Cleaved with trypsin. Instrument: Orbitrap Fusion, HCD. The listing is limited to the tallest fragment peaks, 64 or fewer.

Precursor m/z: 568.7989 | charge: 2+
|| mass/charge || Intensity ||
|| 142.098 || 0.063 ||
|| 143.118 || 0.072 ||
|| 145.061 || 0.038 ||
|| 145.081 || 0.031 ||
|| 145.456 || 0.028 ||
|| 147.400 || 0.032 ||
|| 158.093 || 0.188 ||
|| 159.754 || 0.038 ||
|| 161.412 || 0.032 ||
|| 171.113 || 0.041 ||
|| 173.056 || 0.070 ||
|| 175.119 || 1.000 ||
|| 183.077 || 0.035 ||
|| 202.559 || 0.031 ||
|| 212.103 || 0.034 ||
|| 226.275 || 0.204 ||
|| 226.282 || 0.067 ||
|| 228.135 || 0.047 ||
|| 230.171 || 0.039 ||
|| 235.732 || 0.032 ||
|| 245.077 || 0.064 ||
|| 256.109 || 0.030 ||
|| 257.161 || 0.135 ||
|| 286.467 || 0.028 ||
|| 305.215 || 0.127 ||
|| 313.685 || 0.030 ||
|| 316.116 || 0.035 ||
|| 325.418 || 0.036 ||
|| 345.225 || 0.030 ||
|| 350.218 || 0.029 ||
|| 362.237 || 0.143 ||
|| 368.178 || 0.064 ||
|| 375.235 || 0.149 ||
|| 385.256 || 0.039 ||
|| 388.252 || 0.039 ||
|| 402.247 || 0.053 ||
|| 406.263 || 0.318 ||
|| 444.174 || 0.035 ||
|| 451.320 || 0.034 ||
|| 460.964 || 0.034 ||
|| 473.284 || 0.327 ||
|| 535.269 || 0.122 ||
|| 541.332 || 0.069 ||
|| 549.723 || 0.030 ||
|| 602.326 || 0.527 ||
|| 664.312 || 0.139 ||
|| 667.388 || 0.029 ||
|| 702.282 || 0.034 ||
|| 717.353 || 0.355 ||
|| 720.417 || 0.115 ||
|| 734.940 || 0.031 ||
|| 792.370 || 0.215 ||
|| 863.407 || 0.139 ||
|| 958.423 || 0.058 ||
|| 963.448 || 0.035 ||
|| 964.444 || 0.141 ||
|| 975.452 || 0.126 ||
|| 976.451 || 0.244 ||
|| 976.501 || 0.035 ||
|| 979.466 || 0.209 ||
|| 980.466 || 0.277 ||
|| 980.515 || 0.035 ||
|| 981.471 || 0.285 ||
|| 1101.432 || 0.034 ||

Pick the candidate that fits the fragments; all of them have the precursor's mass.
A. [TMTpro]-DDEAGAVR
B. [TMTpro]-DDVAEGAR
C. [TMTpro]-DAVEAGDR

Best fit: A

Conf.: secure
Peak identities:
  143.118 internal-AV-28
  158.093 y1-17
  171.113 internal-AV
  175.119 y1
  228.135 internal-GAV
  245.077 internal-DE
  257.161 y2-17
  305.215 tag ion
  316.116 internal-DEA
  345.225 y3
  402.247 y4
  473.284 y5
  535.269 b2
  602.326 y6
  664.312 b3
  717.353 y7
  792.370 b5
  863.407 b6